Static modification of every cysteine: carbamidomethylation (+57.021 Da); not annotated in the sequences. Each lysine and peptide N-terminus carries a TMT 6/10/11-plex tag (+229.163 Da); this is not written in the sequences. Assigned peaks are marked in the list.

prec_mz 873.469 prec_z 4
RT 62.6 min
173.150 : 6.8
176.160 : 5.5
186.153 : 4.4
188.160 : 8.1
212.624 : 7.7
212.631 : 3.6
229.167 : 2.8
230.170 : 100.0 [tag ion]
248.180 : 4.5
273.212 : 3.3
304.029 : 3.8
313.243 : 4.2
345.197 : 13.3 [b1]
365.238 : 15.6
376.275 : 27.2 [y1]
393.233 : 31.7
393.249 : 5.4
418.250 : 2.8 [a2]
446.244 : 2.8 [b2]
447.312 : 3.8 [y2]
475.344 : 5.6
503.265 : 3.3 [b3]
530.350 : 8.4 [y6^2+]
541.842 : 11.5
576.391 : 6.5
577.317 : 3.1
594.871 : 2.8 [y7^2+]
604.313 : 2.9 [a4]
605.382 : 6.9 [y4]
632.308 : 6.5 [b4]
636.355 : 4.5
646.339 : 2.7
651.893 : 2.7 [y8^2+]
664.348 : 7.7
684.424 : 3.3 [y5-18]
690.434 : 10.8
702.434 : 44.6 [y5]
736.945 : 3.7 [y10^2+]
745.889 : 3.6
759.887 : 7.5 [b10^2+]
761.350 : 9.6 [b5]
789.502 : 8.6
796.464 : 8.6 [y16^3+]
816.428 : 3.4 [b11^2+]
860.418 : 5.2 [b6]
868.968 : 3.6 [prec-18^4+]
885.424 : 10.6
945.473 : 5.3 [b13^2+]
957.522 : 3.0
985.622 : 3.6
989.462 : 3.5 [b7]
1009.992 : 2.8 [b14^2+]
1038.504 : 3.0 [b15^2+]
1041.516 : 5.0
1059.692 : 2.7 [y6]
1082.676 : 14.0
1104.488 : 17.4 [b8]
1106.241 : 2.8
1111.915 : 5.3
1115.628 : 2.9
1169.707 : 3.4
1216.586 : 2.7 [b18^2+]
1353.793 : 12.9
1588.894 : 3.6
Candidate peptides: {"DTGEEVEDGKIEEEGLNEKPGTAK": 0.99}
Mods: only the fixed ones; Chemical formula: C138[13C]16H252N32[15N]4O54; Calculated mass: 3489.8498 Da; Backbone bonds with an ion: 20 of 23; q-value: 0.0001; Protein's organism: Mus musculus

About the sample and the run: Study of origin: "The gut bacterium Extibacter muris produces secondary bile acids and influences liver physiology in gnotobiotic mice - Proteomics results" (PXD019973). In terms of species, the sample is from Mus musculus. Sample conditions: material: liver. The enzyme used for digestion was trypsin. Mass spectrometer used: Q Exactive HF.